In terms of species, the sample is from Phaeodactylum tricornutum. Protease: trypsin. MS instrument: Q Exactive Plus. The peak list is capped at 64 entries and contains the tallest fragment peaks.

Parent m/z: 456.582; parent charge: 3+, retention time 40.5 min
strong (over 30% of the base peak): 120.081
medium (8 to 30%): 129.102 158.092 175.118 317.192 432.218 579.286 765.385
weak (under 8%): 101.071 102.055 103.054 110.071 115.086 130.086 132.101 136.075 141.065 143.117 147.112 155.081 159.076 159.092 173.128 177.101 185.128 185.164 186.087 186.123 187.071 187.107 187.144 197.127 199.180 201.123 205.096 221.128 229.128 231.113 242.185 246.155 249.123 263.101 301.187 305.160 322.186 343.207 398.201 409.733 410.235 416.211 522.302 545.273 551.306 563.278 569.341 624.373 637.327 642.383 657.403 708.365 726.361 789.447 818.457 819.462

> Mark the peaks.
175.118 y1 +R, 246.155 y2 +A, 317.192 y3 +A, 432.218 y4 +D, 579.286 y5 +F, 726.361 y6 +F, 642.383 b6, 789.447 b7 +F, 158.092 y1-NH3, 229.128 y2-NH3, 624.373 b6-H2O, 199.180 a2, 159.076 internal GE-CO, 186.123 internal KG, 187.071 internal GE, 221.128 internal TF-CO, 231.113 internal TF-H2O, 242.185 internal LK, 249.123 internal TF, 263.101 internal FD, 416.211 internal KGET, 102.055 imm(E), 120.081 imm(F)

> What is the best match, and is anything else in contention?
* LLKGETFFDAAR [firm, 99%]

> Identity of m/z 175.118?
The peak at m/z 175.118 belongs to y1, i.e. the last residue (R), charge 1+.